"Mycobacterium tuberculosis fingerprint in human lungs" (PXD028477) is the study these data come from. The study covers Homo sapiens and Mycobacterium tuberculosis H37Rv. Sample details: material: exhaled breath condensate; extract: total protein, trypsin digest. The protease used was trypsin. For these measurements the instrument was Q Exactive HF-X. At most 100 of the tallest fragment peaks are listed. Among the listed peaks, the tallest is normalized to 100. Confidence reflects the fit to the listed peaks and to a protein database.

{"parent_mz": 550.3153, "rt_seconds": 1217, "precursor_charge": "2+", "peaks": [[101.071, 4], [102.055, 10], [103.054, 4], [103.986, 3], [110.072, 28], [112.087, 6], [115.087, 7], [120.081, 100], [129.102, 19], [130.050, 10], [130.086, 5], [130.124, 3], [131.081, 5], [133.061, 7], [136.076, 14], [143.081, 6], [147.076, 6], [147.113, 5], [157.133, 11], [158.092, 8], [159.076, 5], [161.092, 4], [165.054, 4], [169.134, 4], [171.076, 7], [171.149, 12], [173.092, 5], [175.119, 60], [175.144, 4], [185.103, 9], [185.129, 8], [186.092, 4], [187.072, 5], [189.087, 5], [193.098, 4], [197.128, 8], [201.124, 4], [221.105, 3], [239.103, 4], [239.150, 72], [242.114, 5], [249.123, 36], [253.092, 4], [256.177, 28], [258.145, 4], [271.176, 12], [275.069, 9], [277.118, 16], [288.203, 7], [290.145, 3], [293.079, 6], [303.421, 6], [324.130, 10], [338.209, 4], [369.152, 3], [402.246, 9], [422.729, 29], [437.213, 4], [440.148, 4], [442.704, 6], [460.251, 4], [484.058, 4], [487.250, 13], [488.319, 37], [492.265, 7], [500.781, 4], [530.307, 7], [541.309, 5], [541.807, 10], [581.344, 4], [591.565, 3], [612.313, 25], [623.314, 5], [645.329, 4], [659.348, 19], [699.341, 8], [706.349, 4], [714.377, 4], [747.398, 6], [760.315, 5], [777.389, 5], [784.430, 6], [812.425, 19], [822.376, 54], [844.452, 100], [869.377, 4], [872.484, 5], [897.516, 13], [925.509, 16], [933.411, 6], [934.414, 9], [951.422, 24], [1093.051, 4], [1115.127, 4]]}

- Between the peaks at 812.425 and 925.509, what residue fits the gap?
  They sit 113.084 apart, and that matches leucine or isoleucine (L/I) (residue mass 113.084).

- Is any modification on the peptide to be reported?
  No, there is none to report.

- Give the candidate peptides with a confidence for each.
  VRPGSDSLLR (99%)

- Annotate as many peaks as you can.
  imm. R-NH3 112.087
y1-NH3 158.092
y1 175.119
b2-NH3 239.150
internal PGS 242.114
b2 256.177
y2-NH3 271.176
y2 288.203
y8²⁺ 422.729
y4 488.319
y9-NH3²⁺ 492.265
y9²⁺ 500.781
precursor-H2O²⁺ 541.309
b6 612.313
b7 699.341
y7 747.398
a8 784.430
b8 812.425
y8 844.452
a9 897.516
b9 925.509

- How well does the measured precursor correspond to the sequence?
  +1.4 ppm, based on a calculated m/z of 550.3146.

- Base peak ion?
  The annotation at m/z 844.452 is y8, which stands for the last 8 residues (PGSDSLLR), charge 1+.

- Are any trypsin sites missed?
  Count: 0.